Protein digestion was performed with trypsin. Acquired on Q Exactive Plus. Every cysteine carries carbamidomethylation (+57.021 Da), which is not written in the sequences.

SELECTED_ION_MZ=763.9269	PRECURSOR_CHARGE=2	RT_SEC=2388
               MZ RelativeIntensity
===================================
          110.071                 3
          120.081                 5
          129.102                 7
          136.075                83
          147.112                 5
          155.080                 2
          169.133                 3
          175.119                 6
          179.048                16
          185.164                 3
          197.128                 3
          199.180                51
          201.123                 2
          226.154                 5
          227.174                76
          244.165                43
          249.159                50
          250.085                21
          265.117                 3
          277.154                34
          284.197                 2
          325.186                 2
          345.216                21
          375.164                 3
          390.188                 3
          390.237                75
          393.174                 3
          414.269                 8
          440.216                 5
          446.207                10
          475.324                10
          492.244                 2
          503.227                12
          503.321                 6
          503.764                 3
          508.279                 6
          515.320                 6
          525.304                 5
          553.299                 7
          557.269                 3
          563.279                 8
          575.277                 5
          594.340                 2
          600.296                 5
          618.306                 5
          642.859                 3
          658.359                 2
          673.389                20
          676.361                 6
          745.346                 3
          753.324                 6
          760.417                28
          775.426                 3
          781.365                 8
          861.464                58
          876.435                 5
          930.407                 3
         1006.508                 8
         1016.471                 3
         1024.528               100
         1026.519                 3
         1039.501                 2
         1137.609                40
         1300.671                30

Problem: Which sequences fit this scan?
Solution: LLYIYTSGTTGLPK - near certain

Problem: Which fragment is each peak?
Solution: y1 at 147.112, y2 at 244.165, y4 at 414.269, y5 at 515.320, y7 at 673.389, y8 at 760.417, y9 at 861.464, y10 at 1024.528, y11 at 1137.609, y12 at 1300.671, b2 at 227.174, b3 at 390.237, b4 at 503.321, y1-H2O at 129.102, y2-H2O at 226.154, y10-H2O at 1006.508, y10-H2O^2 at 503.764, a2 at 199.180, a4 at 475.324, int. LY-CO at 249.159, int. YT at 265.117, int. LY at 277.154, int. YIY at 440.216, int. LYIY at 553.299, immonium Y at 136.075

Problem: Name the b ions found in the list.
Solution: b2, b3 and b4.

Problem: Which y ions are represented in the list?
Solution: y1, y2, y4, y5, y7, y8, y9, y10, y11 and y12.